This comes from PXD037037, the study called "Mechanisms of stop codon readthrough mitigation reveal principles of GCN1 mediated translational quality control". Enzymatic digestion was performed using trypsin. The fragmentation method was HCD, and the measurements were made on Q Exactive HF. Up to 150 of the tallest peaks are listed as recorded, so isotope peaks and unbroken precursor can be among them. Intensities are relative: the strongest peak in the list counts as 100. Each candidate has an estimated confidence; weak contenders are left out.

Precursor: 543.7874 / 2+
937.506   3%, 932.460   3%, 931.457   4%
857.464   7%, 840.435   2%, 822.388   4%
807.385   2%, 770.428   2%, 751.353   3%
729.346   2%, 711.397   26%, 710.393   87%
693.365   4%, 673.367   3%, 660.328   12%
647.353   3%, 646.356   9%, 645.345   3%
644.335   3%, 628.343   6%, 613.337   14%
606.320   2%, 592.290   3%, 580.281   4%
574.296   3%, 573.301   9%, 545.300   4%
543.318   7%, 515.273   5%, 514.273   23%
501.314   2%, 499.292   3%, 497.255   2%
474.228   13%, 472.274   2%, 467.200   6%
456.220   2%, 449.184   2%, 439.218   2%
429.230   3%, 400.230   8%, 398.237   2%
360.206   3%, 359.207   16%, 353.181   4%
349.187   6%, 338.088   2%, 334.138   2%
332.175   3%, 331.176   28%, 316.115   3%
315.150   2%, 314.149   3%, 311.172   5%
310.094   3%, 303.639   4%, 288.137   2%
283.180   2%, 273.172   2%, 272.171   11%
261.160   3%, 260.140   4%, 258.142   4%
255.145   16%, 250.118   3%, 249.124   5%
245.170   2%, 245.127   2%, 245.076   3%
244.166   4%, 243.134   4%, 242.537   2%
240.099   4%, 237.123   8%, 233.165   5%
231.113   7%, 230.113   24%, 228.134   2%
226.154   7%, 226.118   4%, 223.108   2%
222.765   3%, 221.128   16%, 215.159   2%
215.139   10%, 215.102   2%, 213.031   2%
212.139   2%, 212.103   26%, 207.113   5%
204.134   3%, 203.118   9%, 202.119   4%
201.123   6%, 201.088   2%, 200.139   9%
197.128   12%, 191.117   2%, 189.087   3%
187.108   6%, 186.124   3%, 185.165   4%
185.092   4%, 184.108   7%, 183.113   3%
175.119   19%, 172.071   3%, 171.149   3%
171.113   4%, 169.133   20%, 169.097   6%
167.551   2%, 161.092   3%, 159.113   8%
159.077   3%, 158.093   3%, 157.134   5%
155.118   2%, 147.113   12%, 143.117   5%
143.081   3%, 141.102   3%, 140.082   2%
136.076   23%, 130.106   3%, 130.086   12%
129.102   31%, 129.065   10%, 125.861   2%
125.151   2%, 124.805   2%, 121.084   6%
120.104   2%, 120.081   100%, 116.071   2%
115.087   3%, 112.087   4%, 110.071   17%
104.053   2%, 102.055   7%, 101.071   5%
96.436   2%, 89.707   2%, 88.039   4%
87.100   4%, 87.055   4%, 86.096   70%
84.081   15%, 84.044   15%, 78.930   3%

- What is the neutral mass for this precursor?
  It is 1085.560 Da, since (m/z − 1.00728) × 2 gives that value.

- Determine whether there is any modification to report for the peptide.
  None to report.

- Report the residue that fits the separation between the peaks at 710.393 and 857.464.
  The gap equals 147.071 and corresponds to phenylalanine (F), which has a residue mass of 147.068.

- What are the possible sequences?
    AGTFPVNGAPR: confident

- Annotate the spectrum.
  y1 (175.119); y2 (272.171); y4 (400.230); y5 (514.273); y6 (613.337); y7 (710.393); y8 (857.464); y8 2+ (429.230); b2 (129.065); b3 (230.113); b5 (474.228); b6 (573.301); y1-NH3 (158.093); y2-NH3 (255.145); y5-NH3 2+ (249.124); y7-NH3 (693.365); y8-NH3 (840.435); b3-H2O (212.103); b5-H2O (456.220); a2 (101.071); a3 (202.119); GAP internal (226.118); PVN internal (311.172); immonium N (87.055); immonium R-NH3 (112.087); immonium F (120.081); immonium F 13C (121.084); y2 13C (273.172); y5 13C (515.273); y7 13C (711.397)

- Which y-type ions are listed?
  y1, y2, y4, y5, y6, y7 and y8.

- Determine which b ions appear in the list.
  b2, b3, b5 and b6.

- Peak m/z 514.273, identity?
  It is y5 at m/z 514.273: the last 5 residues (NGAPR), charge 1+.

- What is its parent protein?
  Choline/ethanolamine transporter FLVCR1 (FLVCR1, Q9Y5Y0, Homo sapiens), residues 44 to 54.